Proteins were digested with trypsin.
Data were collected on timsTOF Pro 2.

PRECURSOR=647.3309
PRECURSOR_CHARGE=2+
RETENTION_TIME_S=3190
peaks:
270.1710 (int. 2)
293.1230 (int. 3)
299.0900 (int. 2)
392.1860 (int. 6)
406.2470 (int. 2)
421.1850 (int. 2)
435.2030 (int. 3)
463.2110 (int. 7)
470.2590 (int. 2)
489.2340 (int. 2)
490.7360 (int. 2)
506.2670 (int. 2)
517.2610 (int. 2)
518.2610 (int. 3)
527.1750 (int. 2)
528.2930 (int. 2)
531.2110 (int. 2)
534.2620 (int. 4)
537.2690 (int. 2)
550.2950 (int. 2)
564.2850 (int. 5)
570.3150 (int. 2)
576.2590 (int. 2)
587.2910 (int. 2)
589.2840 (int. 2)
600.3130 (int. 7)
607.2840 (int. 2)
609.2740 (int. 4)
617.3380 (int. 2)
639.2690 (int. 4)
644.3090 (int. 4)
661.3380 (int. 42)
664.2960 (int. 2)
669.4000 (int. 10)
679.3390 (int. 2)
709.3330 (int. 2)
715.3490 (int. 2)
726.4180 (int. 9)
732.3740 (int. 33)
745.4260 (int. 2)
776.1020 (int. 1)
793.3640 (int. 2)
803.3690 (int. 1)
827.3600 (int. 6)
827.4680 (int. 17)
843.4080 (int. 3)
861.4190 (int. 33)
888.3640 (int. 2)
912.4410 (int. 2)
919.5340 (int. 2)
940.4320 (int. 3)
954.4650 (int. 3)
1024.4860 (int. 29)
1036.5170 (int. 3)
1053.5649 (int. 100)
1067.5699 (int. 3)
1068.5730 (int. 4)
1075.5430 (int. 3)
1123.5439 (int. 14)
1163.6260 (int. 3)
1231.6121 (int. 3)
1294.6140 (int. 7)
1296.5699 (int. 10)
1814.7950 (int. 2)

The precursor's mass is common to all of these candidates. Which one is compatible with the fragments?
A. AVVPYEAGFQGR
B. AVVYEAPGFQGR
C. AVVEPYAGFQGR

B, sequence AVVYEAPGFQGR.

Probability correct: 0.99
Fragment assignments:
y5	564.2850
y6-NH3	644.3090
y6	661.3380
y7-NH3	715.3490
y7	732.3740
y8-H2O	843.4080
y8	861.4190
y9	1024.4860
y10	1123.5439